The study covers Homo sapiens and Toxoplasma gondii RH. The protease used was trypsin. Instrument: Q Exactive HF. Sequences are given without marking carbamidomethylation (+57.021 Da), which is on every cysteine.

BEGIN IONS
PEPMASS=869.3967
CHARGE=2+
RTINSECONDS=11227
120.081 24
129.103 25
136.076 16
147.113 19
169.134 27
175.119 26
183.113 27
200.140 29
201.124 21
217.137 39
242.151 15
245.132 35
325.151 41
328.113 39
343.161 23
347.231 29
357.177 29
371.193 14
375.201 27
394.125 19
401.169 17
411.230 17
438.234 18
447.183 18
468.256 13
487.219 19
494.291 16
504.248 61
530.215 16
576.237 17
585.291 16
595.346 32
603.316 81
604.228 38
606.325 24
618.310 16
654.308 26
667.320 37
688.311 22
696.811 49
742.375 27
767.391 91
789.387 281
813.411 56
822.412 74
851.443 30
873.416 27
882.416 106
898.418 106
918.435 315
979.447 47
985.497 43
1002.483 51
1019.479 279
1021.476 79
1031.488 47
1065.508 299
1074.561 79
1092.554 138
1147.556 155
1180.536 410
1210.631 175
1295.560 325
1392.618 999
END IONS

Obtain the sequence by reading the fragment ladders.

Taking the precursor at m/z 869.3967 with its charge of 2+, we get a neutral mass of 1736.779 Da.

y series | from C-terminus | start H2O + H+ (19.018):
y1 175.119: +156.101 = R
y3 375.201: +200.082 = a gap that may be A + E (this step gives no order)
y4 504.248: +129.047 = E
y5 603.316: +99.068 = V
y6 789.387: +186.071 = W
y7 918.435: +129.048 = E
y8 1065.508: +147.073 = F
y9 1180.536: +115.028 = D
y10 1295.560: +115.024 = D
y11 1392.618: +97.058 = P
From the last y ion to the intact peptide (MH+): 345.17 = an unresolved gap

The steps fix [345.17 Da]PDDFEWVE[200.082 Da]R, where a mass stands for residues that they leave open.

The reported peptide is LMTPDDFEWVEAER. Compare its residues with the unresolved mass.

345.17 Da is LMT, whose residues add up to 345.172.
200.082 Da is AE, whose residues add up to 200.080.
Calculated mass 1736.772 Da; observed 1736.779 Da.

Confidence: 99%
Peak identities: 175.119 (y1); 375.201 (y3); 504.248 (y4); 603.316 (y5); 789.387 (y6); 918.435 (y7); 1065.508 (y8); 1180.536 (y9); 1295.560 (y10); 1392.618 (y11); 696.811 (y11++); 245.132 (b2); 487.219 (y4-NH3); 217.137 (a2); 328.113 (internal PDD); 604.228 (internal PDDFE); 120.081 (immonium F)
Probably co-isolated: QVDIQTSTELLDLKHDGDTFSIK, charge 3, m/z 868.44; its peaks: 147.113 (y1); 343.161 (b3); 347.231 (y3); 595.346 (y5); 1002.483 (b9); 1019.479 (y9)